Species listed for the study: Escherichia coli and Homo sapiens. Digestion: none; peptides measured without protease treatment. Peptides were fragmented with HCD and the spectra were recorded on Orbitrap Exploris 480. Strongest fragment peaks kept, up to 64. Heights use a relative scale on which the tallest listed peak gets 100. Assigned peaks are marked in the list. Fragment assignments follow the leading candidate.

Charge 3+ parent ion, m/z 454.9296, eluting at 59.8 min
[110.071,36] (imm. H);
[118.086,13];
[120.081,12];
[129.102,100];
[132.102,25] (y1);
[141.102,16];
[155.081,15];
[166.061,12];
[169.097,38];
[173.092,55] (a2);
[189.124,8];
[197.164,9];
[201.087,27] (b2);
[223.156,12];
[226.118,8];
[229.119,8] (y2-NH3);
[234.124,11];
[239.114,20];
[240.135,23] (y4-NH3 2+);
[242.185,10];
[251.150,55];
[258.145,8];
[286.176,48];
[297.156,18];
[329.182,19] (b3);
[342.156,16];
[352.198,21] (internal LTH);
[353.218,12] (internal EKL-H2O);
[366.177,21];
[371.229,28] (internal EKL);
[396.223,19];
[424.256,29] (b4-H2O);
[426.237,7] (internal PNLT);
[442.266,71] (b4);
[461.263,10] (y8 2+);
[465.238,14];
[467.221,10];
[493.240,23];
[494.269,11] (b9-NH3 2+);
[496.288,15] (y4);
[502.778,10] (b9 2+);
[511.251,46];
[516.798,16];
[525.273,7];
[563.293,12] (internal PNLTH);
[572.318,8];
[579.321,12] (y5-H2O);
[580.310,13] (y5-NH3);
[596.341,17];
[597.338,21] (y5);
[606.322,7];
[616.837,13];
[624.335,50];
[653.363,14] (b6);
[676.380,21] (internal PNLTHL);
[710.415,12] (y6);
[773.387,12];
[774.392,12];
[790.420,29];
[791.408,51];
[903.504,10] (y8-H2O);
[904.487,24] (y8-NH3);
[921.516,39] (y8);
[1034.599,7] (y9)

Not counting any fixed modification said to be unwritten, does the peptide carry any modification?
No.

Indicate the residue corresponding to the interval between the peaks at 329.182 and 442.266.
Between the peaks lies a gap of 113.084, matching leucine or isoleucine (L/I), for which the residue mass is 113.084.

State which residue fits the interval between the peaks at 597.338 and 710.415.
The gap equals 113.077 and corresponds to leucine or isoleucine (L/I), which has a residue mass of 113.084.

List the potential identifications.
AEKLPNLTHLNL
Match confidence: confident

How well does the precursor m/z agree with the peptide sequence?
We calculate m/z 454.9295, so the error is +0.2 ppm.

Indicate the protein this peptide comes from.
Acidic leucine-rich nuclear phosphoprotein 32 family member B (ANP32B, Q92688, Homo sapiens), residues 84 to 95.

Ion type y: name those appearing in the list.
y1, y4, y5, y6, y8 and y9.